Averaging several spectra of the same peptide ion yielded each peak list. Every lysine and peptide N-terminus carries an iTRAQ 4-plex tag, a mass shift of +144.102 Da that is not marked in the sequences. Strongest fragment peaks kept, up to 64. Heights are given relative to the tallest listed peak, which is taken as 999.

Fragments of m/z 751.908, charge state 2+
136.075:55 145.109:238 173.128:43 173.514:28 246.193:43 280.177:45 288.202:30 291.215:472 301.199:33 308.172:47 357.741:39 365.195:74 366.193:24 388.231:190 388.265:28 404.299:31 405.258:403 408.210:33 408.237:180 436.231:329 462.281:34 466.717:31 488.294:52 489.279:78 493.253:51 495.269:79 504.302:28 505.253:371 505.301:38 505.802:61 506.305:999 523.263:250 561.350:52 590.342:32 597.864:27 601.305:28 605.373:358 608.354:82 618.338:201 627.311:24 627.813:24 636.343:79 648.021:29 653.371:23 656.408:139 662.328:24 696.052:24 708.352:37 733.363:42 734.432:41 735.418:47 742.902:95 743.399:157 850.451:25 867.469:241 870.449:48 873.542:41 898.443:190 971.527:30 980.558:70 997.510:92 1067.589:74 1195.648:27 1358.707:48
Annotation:
y1 +K	291.215
y2 +N	405.258
y3 +T	506.305
y4 +V	605.373
y6 +DF	867.469
y7 +L	980.558
y8 +S	1067.589
y10 +GA	1195.648
b1 +Y	308.172
b2 +G	365.195
b3 +A	436.231
b4 +S	523.263
b5 +L	636.343
b7 +DF	898.443
b8 +V	997.510
y2-NH3	388.231
y3-H2O	488.294
y3-NH3	489.279
y5-H2O	734.432
y5-NH3	735.418
b4-H2O	505.253
b5-H2O	618.338
b6-H2O	733.363
a1	280.177
a3	408.237
a4	495.269
a5	608.354
a7	870.449
precursor-H2O++	742.902
precursor-NH3++	743.399
imm Y	136.075
tag ion	145.109
b2 13C	366.193
Potential peptides: {"YGASLDFVTNK": "99%"}
Mods: only the fixed ones | Chemical formula: C63[13C]6H107N15[15N]2O20 | Theoretical neutral mass: 1501.8020 Da | Matched intensity: 83% | Cleavages seen: 9 of 10 | Order taken from the database: D6-F7

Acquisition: The biological source of the sample is Plasmodium falciparum. Frag. method: HCD.